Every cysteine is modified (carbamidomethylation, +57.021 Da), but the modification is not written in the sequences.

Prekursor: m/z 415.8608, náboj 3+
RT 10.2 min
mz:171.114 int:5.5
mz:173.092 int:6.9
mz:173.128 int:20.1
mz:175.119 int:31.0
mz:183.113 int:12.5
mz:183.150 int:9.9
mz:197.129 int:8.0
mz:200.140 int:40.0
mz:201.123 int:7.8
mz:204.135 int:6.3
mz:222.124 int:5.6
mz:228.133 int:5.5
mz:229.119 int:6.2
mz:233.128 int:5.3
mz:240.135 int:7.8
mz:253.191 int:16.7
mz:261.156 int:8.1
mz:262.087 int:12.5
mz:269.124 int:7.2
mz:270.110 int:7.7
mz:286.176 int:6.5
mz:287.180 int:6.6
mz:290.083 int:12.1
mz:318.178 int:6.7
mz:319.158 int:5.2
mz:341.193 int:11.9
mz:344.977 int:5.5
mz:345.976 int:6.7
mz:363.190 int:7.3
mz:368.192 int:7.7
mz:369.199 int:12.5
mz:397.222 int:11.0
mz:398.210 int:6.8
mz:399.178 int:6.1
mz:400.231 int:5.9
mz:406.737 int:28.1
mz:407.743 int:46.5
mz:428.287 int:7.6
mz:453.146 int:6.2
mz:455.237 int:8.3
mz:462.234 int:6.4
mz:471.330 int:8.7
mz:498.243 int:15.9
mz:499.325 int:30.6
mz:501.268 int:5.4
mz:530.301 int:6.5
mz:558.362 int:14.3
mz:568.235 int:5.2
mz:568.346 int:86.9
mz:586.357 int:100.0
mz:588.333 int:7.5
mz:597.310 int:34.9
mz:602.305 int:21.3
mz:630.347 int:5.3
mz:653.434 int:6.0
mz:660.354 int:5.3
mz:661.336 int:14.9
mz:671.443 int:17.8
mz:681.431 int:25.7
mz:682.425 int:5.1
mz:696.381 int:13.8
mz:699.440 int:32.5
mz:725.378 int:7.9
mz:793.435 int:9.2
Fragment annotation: 175.119 y1; 262.087 a2; 290.083 b2; 369.199 y3; 397.222 y7^2+; 453.146 b3; 498.243 y4; 597.310 y5; 696.381 y6; 793.435 y7
Ranking:
* CEYPVVEHGR (prob. 0.99)
Modifications: only the fixed ones
Formula: C53H80N16O17S
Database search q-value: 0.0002
Protein: Membrane cofactor protein (LOC123393818, A0A8U0V7Q1)
Protein positions: 231-240
Precursor neutral mass: 1244.561 Da
Order not shown by the fragments: C1-E2, H8-G9

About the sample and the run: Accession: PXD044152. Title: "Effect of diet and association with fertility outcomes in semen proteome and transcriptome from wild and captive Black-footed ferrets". Organism: Mustela nigripes. Sample details: material: semen (pooled by diet group); method: C18 nanoLC 60 min, Orbitrap Exploris 480, data-dependent acquisition. Digest: trypsin.